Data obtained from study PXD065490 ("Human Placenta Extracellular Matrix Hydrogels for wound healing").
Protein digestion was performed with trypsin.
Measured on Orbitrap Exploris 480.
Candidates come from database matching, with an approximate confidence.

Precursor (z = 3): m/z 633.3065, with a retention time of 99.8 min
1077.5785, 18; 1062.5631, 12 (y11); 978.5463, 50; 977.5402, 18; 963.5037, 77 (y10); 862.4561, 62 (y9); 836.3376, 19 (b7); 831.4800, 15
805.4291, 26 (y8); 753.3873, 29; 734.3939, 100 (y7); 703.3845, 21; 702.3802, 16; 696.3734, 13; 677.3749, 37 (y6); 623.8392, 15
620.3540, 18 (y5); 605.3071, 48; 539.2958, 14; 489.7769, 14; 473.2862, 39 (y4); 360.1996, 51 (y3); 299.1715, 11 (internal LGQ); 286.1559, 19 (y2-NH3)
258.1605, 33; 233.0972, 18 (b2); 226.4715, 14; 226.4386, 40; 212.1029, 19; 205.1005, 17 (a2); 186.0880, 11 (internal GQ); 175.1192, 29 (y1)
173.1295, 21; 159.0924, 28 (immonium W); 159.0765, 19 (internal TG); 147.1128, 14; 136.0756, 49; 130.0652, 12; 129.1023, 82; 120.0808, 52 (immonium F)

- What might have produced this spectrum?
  {"MTGWSC(+57.02)LVTGAGGFLGQR": 0.99}

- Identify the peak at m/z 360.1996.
  The ion y3 accounts for m/z 360.1996: the last 3 residues (GQR), charge 1+.